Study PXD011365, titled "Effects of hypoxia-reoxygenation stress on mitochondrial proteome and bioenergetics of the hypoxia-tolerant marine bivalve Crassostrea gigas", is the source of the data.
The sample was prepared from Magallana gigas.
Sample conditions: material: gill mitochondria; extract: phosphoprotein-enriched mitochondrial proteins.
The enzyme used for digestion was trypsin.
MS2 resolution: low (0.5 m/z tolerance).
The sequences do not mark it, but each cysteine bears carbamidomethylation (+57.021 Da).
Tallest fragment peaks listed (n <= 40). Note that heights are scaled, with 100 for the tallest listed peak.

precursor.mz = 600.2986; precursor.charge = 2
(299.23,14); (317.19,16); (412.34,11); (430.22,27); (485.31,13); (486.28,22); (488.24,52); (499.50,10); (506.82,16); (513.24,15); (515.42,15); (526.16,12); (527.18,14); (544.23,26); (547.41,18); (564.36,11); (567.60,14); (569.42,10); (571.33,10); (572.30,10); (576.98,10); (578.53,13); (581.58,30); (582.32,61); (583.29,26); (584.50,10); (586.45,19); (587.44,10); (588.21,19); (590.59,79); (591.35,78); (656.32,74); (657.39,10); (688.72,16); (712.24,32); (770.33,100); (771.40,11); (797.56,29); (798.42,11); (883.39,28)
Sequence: SSAAINPAPEDK
Conf.: fairly confident, 90%
Close rivals: none found
Formula: C50H82N14O20 | Calculated monoisotopic mass: 1198.5830 Da | Error: -0.3 ppm | Intensity explained: 42% | Backbone bonds with an ion: 5 of 11 | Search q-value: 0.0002 | Precursor neutral mass: 1198.583 Da
Peak assignments:
(299.23,14) unknown; (317.19,16) b4; (412.34,11) unknown; (430.22,27) b5; (485.31,13) unknown; (486.28,22) unknown; (488.24,52) y4; (499.50,10) unknown; (506.82,16) unknown; (513.24,15) y10^2; (515.42,15) unknown; (526.16,12) b6-H2O; (527.18,14) b6-NH3; (544.23,26) b6; (547.41,18) unknown; (564.36,11) unknown; (567.60,14) unknown; (569.42,10) unknown; (571.33,10) unknown; (572.30,10) unknown; (576.98,10) unknown; (578.53,13) unknown; (581.58,30) unknown; (582.32,61) unknown; (583.29,26) unknown; (584.50,10) unknown; (586.45,19) unknown; (587.44,10) unknown; (588.21,19) unknown; (590.59,79) unknown; (591.35,78) unknown; (656.32,74) y6; (657.39,10) y6 isotope; (688.72,16) unknown; (712.24,32) b8; (770.33,100) y7; (771.40,11) y7 isotope; (797.56,29) unknown; (798.42,11) unknown; (883.39,28) y8